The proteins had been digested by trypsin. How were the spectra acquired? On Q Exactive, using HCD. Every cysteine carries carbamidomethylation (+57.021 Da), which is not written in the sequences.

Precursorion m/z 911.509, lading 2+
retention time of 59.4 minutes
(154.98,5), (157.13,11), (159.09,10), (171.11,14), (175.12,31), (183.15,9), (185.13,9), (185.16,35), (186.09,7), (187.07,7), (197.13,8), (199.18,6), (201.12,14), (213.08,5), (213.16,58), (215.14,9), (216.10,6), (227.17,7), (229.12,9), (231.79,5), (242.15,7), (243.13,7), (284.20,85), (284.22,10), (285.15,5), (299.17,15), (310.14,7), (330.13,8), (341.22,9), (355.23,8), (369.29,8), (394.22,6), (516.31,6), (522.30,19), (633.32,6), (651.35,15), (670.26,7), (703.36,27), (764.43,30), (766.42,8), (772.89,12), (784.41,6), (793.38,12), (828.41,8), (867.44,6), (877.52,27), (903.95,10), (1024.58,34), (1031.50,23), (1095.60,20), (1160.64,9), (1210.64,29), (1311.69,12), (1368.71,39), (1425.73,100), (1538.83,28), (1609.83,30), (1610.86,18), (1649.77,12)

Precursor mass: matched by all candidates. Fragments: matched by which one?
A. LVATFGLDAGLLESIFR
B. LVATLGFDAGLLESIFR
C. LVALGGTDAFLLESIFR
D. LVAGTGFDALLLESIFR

C, which is LVALGGTDAFLLESIFR. b and y ions matched to peaks: 9 for A, 9 for B, 15 for C and 10 for D.

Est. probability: 0.99
Fragment annotation: 157.13 internal AL-CO, 171.11 internal VA, 175.12 y1, 185.13 internal AL, 185.16 a2, 187.07 internal DA, 199.18 internal LL-CO, 201.12 internal SI, 213.16 b2, 215.14 internal LE-CO, 216.10 internal GGT, 227.17 internal LL, 242.15 internal ALG, 243.13 internal LE, 284.20 b3, 299.17 internal ALGG, 341.22 internal VALG, 522.30 y4, 651.35 y5, 764.43 y6, 877.52 y7, 1024.58 y8, 1095.60 y9, 1210.64 y10, 1311.69 y11, 1368.71 y12, 1425.73 y13, 1538.83 y14, 1609.83 y15